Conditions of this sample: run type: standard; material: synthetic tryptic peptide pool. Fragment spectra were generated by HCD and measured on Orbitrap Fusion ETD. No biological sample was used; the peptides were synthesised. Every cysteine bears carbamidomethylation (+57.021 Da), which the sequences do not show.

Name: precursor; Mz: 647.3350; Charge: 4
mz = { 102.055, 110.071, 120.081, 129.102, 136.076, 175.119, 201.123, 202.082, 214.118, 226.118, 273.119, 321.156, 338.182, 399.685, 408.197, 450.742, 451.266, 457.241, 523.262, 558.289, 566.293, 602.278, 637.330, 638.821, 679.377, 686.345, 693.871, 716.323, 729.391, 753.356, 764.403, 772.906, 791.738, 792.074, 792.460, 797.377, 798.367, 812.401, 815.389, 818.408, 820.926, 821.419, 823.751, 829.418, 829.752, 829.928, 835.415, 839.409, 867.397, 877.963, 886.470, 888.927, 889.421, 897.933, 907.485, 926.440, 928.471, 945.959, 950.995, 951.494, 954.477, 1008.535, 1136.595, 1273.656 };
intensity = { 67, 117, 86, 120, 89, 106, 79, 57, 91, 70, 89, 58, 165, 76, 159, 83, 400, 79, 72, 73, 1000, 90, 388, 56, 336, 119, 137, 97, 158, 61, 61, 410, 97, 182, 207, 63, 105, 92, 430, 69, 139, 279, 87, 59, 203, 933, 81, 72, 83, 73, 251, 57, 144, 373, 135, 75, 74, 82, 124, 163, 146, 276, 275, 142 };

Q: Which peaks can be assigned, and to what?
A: imm E (102.06); imm H (110.07); imm Y (136.08); y1 (175.12); int NS (202.08); b2 (214.12); int NSA (273.12); y2-NH3 (321.16); y2 (338.18); b7-NH3++ (399.69); b7++ (408.20); y3 (451.27); b4 (457.24); b5 (558.29); y4 (566.29); y10++ (637.33); y5 (679.38); b6 (686.35); y11++ (693.87); y12++ (729.39); y13++ (772.91); y20+++ (791.74); y20+++ isotope (792.07); y6 (792.46); b7-H2O (797.38); b7-NH3 (798.37); b7 (815.39); y14-H2O++ (820.93); y14-NH3++ (821.42); y21+++ (829.75); y14++ (829.93); y15-NH3++ (877.96); y15++ (886.47); b16-H2O++ (888.93); b16-NH3++ (889.42); b16++ (897.93); y7 (907.49); b8 (928.47); b17-NH3++ (945.96); y16++ (951.00); y16++ isotope (951.49); b17++ (954.48); y8 (1008.54); y9 (1136.60); y10 (1273.66)

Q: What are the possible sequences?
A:
- VNKDTQELNSALHQTDLIDIYR (firm)

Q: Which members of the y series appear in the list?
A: y1, y2, y3, y4, y5, y6, y7, y8, y9, y10, y11, y12, y13, y14, y15, y16, y20 and y21.

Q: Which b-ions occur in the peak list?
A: b2, b4, b5, b6, b7, b8, b16 and b17.